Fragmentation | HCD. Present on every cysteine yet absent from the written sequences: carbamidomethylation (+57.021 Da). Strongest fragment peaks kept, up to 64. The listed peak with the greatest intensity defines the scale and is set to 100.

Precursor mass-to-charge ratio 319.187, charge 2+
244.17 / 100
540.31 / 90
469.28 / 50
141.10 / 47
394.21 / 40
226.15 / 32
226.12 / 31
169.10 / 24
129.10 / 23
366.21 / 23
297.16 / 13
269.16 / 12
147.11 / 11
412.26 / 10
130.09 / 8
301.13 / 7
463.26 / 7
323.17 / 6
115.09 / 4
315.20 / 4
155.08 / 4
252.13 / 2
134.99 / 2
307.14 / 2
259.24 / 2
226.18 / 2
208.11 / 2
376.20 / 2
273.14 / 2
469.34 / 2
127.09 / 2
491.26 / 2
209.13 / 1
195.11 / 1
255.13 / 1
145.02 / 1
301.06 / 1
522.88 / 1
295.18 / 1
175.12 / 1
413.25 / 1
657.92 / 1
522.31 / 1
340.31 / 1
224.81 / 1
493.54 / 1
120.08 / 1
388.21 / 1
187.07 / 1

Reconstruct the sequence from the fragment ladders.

Precursor m/z = 319.187, charge = 2+, neutral mass = 636.359 Da.

y series, reading in from the C-terminus, initial value water plus a proton (19.018):
y1 147.11: +128.09 = K
y2 244.17: +97.06 = P
y3 315.20: +71.03 = A
y4 412.26: +97.06 = P
y5 469.28: +57.02 = G
y6 540.31: +71.03 = A
Remainder from the last y ion to MH+: 97.06 = P

b-ion series, N-terminus onward, starting at 1.007 (a proton):
b2 169.10: +168.09 = a gap (could be A + P, in either order)
b3 226.12: +57.02 = G
b4 323.17: +97.05 = P
b5 394.21: +71.04 = A
b6 491.26: +97.05 = P
Interval from the last b ion to the full peptide (MH+ less H2O): 128.10 = K

PAGPAPK is the matched peptide, and its calculated mass is 636.360 Da.

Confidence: 99%
What each peak is:
* 127.09 = int(GP-CO)
* 129.10 = y1-H2O
* 130.09 = y1-NH3
* 141.10 = a2
* 147.11 = y1
* 155.08 = int(GP)
* 169.10 = b2
* 208.11 = b3-H2O
* 226.12 = b3
* 226.15 = y2-H2O
* 244.17 = y2
* 295.18 = a4
* 297.16 = int(AGPA)
* 315.20 = y3
* 323.17 = b4
* 366.21 = a5
* 376.20 = b5-H2O
* 394.21 = b5
* 412.26 = y4
* 463.26 = a6
* 469.28 = y5
* 491.26 = b6
* 540.31 = y6